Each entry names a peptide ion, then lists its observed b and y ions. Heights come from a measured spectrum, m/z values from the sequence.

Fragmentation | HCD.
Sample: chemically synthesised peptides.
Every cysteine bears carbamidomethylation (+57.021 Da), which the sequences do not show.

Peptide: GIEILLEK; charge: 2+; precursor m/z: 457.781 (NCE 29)
147.113 ... 80 y1
171.113 ... 420 b2
251.665 ... 20 y4^2
276.155 ... 200 y2
300.155 ... 120 b3
389.239 ... 280 y3
413.239 ... 30 b4
502.324 ... 290 y4
526.324 ... 10 b5
615.408 ... 310 y5
744.450 ... 999 y6

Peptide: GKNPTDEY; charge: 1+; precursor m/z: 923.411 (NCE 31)
186.124 ... 200 b2
300.167 ... 180 b3
426.151 ... 50 y3
498.267 ... 50 b5
527.198 ... 30 y4
613.294 ... 150 b6
624.251 ... 999 y5
738.294 ... 140 y6
742.337 ... 110 b7

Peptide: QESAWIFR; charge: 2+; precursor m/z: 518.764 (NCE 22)
175.119 ... 150 y1
258.108 ... 280 b2
311.179 ... 100 y4^2
322.187 ... 779 y2
345.140 ... 50 b3
346.698 ... 40 y5^2
390.214 ... 110 y6^2
416.178 ... 30 b4
435.271 ... 999 y3
602.257 ... 10 b5
621.351 ... 759 y4
692.388 ... 140 y5
779.420 ... 490 y6
908.462 ... 50 y7

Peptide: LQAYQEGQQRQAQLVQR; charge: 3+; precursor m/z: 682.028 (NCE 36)
175.119 ... 100 y1
242.150 ... 250 b2
303.178 ... 30 y2
313.187 ... 110 b3
402.246 ... 40 y3
499.796 ... 20 y8^2
515.330 ... 30 y4
563.826 ... 20 y9^2
627.855 ... 10 y10^2
643.389 ... 30 y5
656.366 ... 270 y11^2
714.426 ... 50 y6
720.887 ... 170 y12^2
784.916 ... 230 y13^2
842.484 ... 40 y7
866.448 ... 370 y14^2
901.966 ... 999 y15^2
965.996 ... 70 y16^2

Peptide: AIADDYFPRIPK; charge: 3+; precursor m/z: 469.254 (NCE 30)
147.113 ... 30 y1
185.128 ... 290 b2
244.166 ... 260 y2
256.166 ... 20 b3
305.705 ... 20 y5^2
357.250 ... 10 y3
379.240 ... 60 y6^2
460.771 ... 100 y7^2
513.351 ... 60 y4
518.285 ... 210 y8^2
575.798 ... 200 y9^2
610.404 ... 999 y5
611.317 ... 759 y10^2
667.859 ... 20 y11^2
757.472 ... 380 y6
920.535 ... 150 y7
1035.562 ... 110 y8
1150.589 ... 40 y9

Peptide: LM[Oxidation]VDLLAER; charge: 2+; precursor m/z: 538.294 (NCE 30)
175.119 ... 50 y1
261.127 ... 360 b2
304.162 ... 30 y2
360.195 ... 40 b3
375.199 ... 120 y3
475.222 ... 50 b4
481.752 ... 80 y8^2
488.283 ... 140 y4
588.306 ... 20 b5
601.367 ... 230 y5
716.394 ... 410 y6
815.462 ... 999 y7
962.498 ... 100 y8

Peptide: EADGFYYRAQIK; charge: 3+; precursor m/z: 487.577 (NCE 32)
147.113 ... 270 y1
201.087 ... 30 b2
260.197 ... 130 y2
308.200 ... 40 y5^2
388.255 ... 10 y3
389.732 ... 270 y6^2
459.293 ... 50 y4
471.264 ... 999 y7^2
544.798 ... 360 y8^2
573.309 ... 819 y9^2
615.394 ... 70 y5
630.822 ... 579 y10^2
666.341 ... 70 y11^2
778.457 ... 180 y6
941.520 ... 170 y7
1002.432 ... 50 b8
1088.589 ... 10 y8

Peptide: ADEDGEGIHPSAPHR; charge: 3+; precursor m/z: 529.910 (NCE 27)
175.119 ... 80 y1
187.071 ... 480 b2
316.114 ... 80 b3
332.680 ... 110 y6^2
401.209 ... 160 y7^2
409.231 ... 40 y3
431.141 ... 60 b4
457.751 ... 10 y8^2
486.262 ... 300 y9^2
550.783 ... 110 y10^2
567.300 ... 20 y5
579.294 ... 829 y11^2
636.808 ... 949 y12^2
664.353 ... 509 y6
701.329 ... 999 y13^2
758.842 ... 400 y14^2
801.411 ... 140 y7

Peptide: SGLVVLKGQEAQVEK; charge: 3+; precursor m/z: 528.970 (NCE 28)
145.061 ... 50 b2
147.113 ... 60 y1
258.145 ... 400 b3
276.155 ... 40 y2
357.213 ... 110 b4
375.224 ... 30 y3
456.282 ... 20 b5
503.282 ... 20 y4
508.772 ... 280 y9^2
565.314 ... 420 y10^2
574.320 ... 50 y5
614.848 ... 999 y11^2
655.377 ... 20 b13^2
664.383 ... 949 y12^2
703.362 ... 40 y6
720.925 ... 80 y13^2
749.435 ... 70 y14^2
888.442 ... 250 y8
1016.537 ... 70 y9
1129.621 ... 30 y10

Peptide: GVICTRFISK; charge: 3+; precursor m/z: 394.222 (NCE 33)
147.113 ... 889 y1
157.097 ... 290 b2
234.145 ... 719 y2
376.227 ... 90 y6^2
456.242 ... 689 y7^2
494.297 ... 40 y4
512.784 ... 490 y8^2
531.260 ... 220 b5
751.446 ... 549 y6
911.477 ... 999 y7

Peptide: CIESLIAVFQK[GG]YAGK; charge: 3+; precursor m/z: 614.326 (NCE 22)
147.113 ... 60 y1
204.134 ... 180 y2
274.122 ... 280 b2
275.171 ... 90 y3
403.165 ... 80 b3
404.719 ... 40 y6^2
438.235 ... 150 y4
478.253 ... 300 y7^2
490.197 ... 30 b4
527.788 ... 140 y8^2
563.306 ... 130 y9^2
603.281 ... 110 b5
619.848 ... 110 y10^2
676.390 ... 70 y11^2
680.373 ... 190 y5
702.371 ... 40 b11^2
716.365 ... 130 b6
719.906 ... 180 y12^2
784.428 ... 999 y13^2
787.402 ... 320 b7
808.431 ... 250 y6
819.421 ... 10 b13^2
840.970 ... 40 y14^2
886.470 ... 200 b8
955.500 ... 330 y7
1033.539 ... 20 b9
1054.568 ... 70 y8
1125.605 ... 70 y9

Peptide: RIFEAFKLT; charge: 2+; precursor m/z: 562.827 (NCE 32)
120.066 ... 40 y1
233.150 ... 120 y2
361.245 ... 40 y3
417.261 ... 20 b3
446.756 ... 20 b7^2
503.298 ... 609 b8^2
546.303 ... 120 b4
617.341 ... 320 b5
764.409 ... 999 b6
892.504 ... 549 b7